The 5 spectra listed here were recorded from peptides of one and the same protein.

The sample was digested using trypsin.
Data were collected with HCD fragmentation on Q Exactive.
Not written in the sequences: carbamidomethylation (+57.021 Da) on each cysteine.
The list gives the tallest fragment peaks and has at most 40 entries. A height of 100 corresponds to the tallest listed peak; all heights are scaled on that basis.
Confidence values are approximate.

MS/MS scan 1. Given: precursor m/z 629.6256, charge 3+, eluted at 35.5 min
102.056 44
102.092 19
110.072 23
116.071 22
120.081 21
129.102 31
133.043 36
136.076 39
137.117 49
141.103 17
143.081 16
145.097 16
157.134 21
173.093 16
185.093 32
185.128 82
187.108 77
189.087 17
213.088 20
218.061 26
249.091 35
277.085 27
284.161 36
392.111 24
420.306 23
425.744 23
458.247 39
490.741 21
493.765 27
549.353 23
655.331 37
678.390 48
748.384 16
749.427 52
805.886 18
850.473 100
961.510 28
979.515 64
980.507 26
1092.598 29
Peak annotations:
| m/z | ion |
|---|---|
| 850.473 | y7 |
| 185.128 | y1 |
| 187.108 | SV internal |
| 979.515 | y8 |
| 749.427 | y6 |
| 678.390 | y5 |
| 102.056 | imm(E) |
| 655.331 | y11++ |
| 133.043 | imm(C(cam)) |
| 249.091 | a2 |
| 1092.598 | y9 |
| 961.510 | y8-H2O |
| 277.085 | b2 |
| 218.061 | GC internal |
| 392.111 | b3 |
| 425.744 | y7++ |
| 549.353 | y4 |
| 420.306 | y3 |
| 213.088 | b2-CH4SO |
| 805.886 | y14++ |
| 173.093 | TA internal |
| 145.097 | TA-CO internal |
| 748.384 | y13++ |
Leading candidate: M[Oxidation]EDSVGCLETAEEVK[Label:13C(6)15N(2)]R[Label:13C(6)15N(4)]
ID confidence: near certain

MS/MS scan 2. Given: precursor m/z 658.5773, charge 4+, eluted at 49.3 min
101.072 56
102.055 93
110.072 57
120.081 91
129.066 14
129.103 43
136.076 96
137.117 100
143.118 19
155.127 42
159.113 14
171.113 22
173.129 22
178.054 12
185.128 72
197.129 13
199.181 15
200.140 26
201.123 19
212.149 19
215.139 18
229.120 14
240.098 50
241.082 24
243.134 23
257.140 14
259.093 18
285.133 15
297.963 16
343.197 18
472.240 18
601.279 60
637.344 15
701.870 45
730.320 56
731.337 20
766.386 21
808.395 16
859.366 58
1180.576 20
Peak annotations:
| m/z | ion |
|---|---|
| 137.117 | b2++ |
| 102.055 | imm(E) |
| 185.128 | y1 |
| 601.279 | y5 |
| 859.366 | y7 |
| 730.320 | y6 |
| 101.072 | imm(Q) |
| 701.870 | b11++ |
| 766.386 | b12++ |
| 343.197 | y3 |
| 472.240 | y4 |
| 637.344 | b10++ |
Leading candidate: K[Label:13C(6)15N(2)]K[Label:13C(6)15N(2)]M[Oxidation]QQNIQELEEQLEEEESAR[Label:13C(6)15N(4)]
ID confidence: near certain

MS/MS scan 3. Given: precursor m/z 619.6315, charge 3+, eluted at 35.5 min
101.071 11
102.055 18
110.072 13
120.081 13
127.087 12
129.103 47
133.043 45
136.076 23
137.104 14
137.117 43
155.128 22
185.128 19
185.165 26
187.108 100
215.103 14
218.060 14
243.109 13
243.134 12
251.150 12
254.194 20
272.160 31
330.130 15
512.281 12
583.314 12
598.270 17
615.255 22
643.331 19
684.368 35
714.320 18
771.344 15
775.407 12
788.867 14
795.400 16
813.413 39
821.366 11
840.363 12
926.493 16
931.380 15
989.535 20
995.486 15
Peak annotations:
| m/z | ion |
|---|---|
| 133.043 | imm(C(cam)) |
| 137.117 | y1-H2O |
| 813.413 | y7 |
| 684.368 | y6 |
| 615.255 | b5 |
| 155.128 | y1 |
| 254.194 | y2 |
| 102.055 | imm(E) |
| 714.320 | b6 |
| 926.493 | y8 |
| 795.400 | y7-H2O |
| 771.344 | b7 |
| 330.130 | AEE internal |
| 931.380 | b8 |
| 583.314 | y5 |
| 512.281 | y4 |
Leading candidate: K[Label:13C(6)15N(2)]M[Oxidation]EDSVGCLETAEEVK[Label:13C(6)15N(2)]
ID confidence: very likely

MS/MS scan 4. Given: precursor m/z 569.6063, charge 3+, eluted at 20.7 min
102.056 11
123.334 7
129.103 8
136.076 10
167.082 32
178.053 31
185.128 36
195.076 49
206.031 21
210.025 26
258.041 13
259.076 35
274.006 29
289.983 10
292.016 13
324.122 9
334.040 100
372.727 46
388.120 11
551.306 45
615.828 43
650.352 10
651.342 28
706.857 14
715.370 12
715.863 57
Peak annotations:
| m/z | ion |
|---|---|
| 715.863 | y11++ |
| 372.727 | y5++ |
| 551.306 | y8++ |
| 615.828 | y9++ |
| 185.128 | y1 |
| 259.076 | b2-H2O |
| 651.342 | y10++ |
| 706.857 | y11-H2O++ |
| 102.056 | a1 |
| 388.120 | b3-H2O |
Leading candidate: EM[Oxidation]EAELEDER[Label:13C(6)15N(4)]K[Label:13C(6)15N(2)]QR[Label:13C(6)15N(4)]
ID confidence: near certain

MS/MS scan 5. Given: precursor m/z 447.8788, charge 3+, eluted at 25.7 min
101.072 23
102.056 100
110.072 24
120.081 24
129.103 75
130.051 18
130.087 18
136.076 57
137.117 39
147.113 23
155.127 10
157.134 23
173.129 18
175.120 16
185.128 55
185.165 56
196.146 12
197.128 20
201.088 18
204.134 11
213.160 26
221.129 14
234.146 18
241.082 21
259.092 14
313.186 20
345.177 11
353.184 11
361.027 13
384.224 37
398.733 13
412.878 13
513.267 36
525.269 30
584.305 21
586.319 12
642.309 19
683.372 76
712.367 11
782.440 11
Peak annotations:
| m/z | ion |
|---|---|
| 102.056 | imm(E) |
| 185.128 | y1 |
| 384.224 | y3 |
| 513.267 | y4 |
| 101.072 | a1 |
| 313.186 | y2 |
| 642.309 | y5 |
| 353.184 | b3-H2O |
Leading candidate: QLEEAEEEAQR[Label:13C(6)15N(4)]
ID confidence: near certain

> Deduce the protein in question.
Myosin-9 (MYH9, P35579, Homo sapiens).